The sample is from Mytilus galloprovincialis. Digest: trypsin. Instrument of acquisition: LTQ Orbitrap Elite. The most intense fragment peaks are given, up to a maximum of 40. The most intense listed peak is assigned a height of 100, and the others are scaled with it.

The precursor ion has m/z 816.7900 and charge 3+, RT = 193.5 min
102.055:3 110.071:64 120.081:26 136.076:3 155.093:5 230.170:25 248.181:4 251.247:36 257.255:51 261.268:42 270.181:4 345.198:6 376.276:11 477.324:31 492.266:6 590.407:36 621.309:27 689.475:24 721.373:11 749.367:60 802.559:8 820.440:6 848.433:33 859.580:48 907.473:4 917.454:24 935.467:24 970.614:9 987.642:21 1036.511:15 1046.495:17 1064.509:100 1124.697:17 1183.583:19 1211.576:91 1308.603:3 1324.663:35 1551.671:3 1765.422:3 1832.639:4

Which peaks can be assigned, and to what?
376.28	y1
477.32	y2
590.41	y3
689.48	y4
802.56	y5
859.58	y6
987.64	y7
1124.70	y8
345.20	b1
492.27	b2
621.31	b3
749.37	b4
848.43	b5
935.47	b6
1064.51	b7
1211.58	b8
1324.66	b9
970.61	y7-NH3
917.45	b6-H2O
1046.50	b7-H2O
721.37	a4
820.44	a5
907.47	a6
1036.51	a7
1183.58	a8
270.18	GLV internal
102.06	imm(E)
110.07	imm(H)
120.08	imm(F)
230.17	intact tag

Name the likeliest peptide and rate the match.
1. [TMT6plex]-DFEQVSEFIHQGLVITK[TMT6plex]: secure, 99%

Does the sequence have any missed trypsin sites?
Missed sites: 0.